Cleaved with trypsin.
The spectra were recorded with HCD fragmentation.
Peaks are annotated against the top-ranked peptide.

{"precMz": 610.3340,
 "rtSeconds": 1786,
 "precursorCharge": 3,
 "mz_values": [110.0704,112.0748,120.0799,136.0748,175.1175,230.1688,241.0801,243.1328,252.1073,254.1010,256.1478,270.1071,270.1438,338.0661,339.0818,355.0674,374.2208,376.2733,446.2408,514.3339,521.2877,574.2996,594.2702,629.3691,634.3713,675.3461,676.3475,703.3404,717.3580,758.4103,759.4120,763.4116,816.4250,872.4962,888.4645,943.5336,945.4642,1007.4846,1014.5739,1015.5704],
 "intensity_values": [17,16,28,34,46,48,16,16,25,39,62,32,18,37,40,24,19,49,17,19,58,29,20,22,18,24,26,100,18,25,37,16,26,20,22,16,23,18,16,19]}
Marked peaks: 175.12 y1; 629.37 y5; 758.41 y6; 446.24 b2; 574.30 b3; 703.34 b4; 816.43 b5; 675.35 a4; 230.17 cleaved tag
Candidates:
  [+229.1629]-SEQEIAALEQNVIR (confidence 0.99)
Modified residues: a TMT 6/10/11-plex tag on the N-terminus | Chemical formula: C75[13C]4H134N21[15N]O27 | Cleavages seen: 7 of 13 | Order not shown by the fragments: S1-E2, A6-L8, Q10-I13